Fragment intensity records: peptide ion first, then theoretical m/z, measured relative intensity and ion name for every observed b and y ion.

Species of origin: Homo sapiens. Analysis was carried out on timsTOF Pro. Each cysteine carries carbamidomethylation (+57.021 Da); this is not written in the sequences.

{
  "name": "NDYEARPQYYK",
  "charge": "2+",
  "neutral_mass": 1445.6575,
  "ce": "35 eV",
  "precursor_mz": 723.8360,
  "peak_list": [[230.077, 0.56, "b(2)"], [310.176, 0.55, "y(2)"], [393.140, 0.42, "b(3)"], [473.239, 0.39, "y(3)"], [522.183, 1.00, "b(4)"], [593.220, 0.67, "b(5)"], [601.298, 0.51, "y(4)"], [698.351, 0.57, "y(5)"], [749.321, 0.60, "b(6)"], [854.452, 0.82, "y(6)"], [925.489, 0.87, "y(7)"], [974.433, 0.31, "b(8)"], [1054.532, 0.79, "y(8)"], [1137.496, 0.46, "b(9)"], [1217.595, 0.58, "y(9)"], [1300.559, 0.92, "b(10)"]]
}

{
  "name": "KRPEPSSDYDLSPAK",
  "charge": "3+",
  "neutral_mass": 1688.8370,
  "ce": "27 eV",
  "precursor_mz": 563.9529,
  "peak_list": [[304.679, 0.71, "b(5)^2"], [315.203, 0.83, "y(3)"], [348.195, 0.33, "b(6)^2"], [391.711, 0.66, "b(7)^2"], [397.208, 0.48, "y(7)^2"], [402.235, 0.51, "y(4)"], [449.225, 0.55, "b(8)^2"], [498.238, 0.52, "y(9)^2"], [511.299, 0.63, "b(4)"], [515.319, 0.69, "y(5)"], [530.757, 0.59, "b(9)^2"], [588.270, 0.38, "b(10)^2"], [590.280, 0.25, "y(11)^2"], [608.352, 0.38, "b(5)"], [630.346, 0.38, "y(6)"], [644.812, 0.78, "b(11)^2"], [654.801, 0.38, "y(12)^2"], [688.328, 0.48, "b(12)^2"], [695.383, 0.32, "b(6)"], [781.378, 0.64, "y(14)^2"], [782.416, 0.24, "b(7)"], [793.409, 1.00, "y(7)"], [897.442, 0.27, "b(8)"], [908.436, 0.31, "y(8)"], [995.468, 0.31, "y(9)"], [1082.500, 0.29, "y(10)"], [1175.533, 0.31, "b(10)"]]
}

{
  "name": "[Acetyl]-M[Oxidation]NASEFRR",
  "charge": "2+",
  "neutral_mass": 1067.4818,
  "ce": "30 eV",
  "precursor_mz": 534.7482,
  "peak_list": [[304.096, 0.49, "b(2)"], [331.220, 0.27, "y(2)"], [375.133, 0.12, "b(3)"], [462.165, 0.20, "b(4)"], [478.288, 1.00, "y(3)"], [607.331, 0.24, "y(4)"], [694.363, 0.57, "y(5)"], [765.400, 0.73, "y(6)"], [879.443, 0.32, "y(7)"], [894.377, 0.25, "b(7)"]]
}

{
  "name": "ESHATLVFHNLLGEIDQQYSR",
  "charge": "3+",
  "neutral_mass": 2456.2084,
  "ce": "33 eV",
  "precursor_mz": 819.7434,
  "peak_list": [[354.141, 0.27, "b(3)"], [425.178, 0.46, "b(4)"], [425.214, 0.40, "y(3)"], [455.225, 0.50, "y(7)^2"], [511.756, 0.46, "b(9)^2"], [526.226, 0.26, "b(5)"], [548.257, 0.45, "y(9)^2"], [553.273, 0.24, "y(4)"], [568.778, 0.48, "b(10)^2"], [604.799, 0.25, "y(10)^2"], [625.320, 1.00, "b(11)^2"], [639.310, 0.39, "b(6)"], [681.331, 0.21, "y(5)"], [681.862, 0.81, "b(12)^2"], [710.373, 0.33, "b(13)^2"], [718.362, 0.33, "y(12)^2"], [738.378, 0.05, "b(7)"], [774.894, 0.36, "b(14)^2"], [786.892, 0.31, "y(13)^2"], [796.358, 0.28, "y(6)"], [831.436, 0.29, "b(15)^2"], [860.426, 0.26, "y(14)^2"], [885.446, 0.18, "b(8)"], [909.442, 0.06, "y(7)"], [909.960, 0.39, "y(15)^2"], [966.502, 0.36, "y(16)^2"], [1017.008, 0.19, "b(18)^2"], [1017.026, 0.30, "y(17)^2"], [1022.505, 0.18, "b(9)"], [1052.545, 0.23, "y(18)^2"], [1095.506, 0.29, "y(9)"], [1098.540, 0.27, "b(19)^2"], [1121.074, 0.27, "y(19)^2"], [1208.591, 0.34, "y(10)"], [1321.675, 0.12, "y(11)"], [1435.718, 0.40, "y(12)"]]
}

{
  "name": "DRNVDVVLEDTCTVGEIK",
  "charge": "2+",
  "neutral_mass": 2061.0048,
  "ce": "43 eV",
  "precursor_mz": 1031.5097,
  "peak_list": [[446.261, 0.76, "y(4)"], [600.274, 0.51, "b(5)"], [646.377, 0.57, "y(6)"], [699.342, 0.82, "b(6)"], [798.410, 0.57, "b(7)"], [907.455, 0.90, "y(8)"], [911.495, 0.63, "b(8)"], [1022.482, 1.00, "y(9)"], [1040.537, 0.16, "b(9)"], [1155.564, 0.31, "b(10)"]]
}